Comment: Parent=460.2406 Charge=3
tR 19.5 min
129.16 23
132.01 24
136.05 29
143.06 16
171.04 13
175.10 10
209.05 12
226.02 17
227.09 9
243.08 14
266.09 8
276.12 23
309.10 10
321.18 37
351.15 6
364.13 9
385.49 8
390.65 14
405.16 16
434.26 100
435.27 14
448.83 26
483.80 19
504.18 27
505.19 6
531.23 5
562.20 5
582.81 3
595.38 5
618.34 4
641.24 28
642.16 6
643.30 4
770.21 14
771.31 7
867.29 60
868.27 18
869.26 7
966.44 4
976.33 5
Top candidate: NQGLVPEHVETR, 99%
Modifications: none | Calculated mass: 1377.7001 Da | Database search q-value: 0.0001 | Neutral mass: 1377.700 Da
Ions assigned:
ion	m/z
y1	175.10
y2	276.12
y3	405.16
y4	504.18
y5	641.24
y5^2	321.18
y6	770.21
y6^2	385.49
y7	867.29
y7^2	434.26
y8	966.44
y8^2	483.80
b2	243.08
y9-H2O^2	531.23
b2-NH3	226.02
y4 M+1	505.19
y5 M+1	642.16
y6 M+1	771.31
y7 M+1	868.27

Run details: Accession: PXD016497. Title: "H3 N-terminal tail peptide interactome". The sample was obtained from Xenopus laevis. Sample details: material: egg extract; extract: biotinylated H3.3 N-terminal tail peptide pull-down, streptavidin beads. The sample was digested using trypsin. Data were collected with HCD fragmentation on Orbitrap Fusion. Fragment m/z values are accurate only to about 0.5.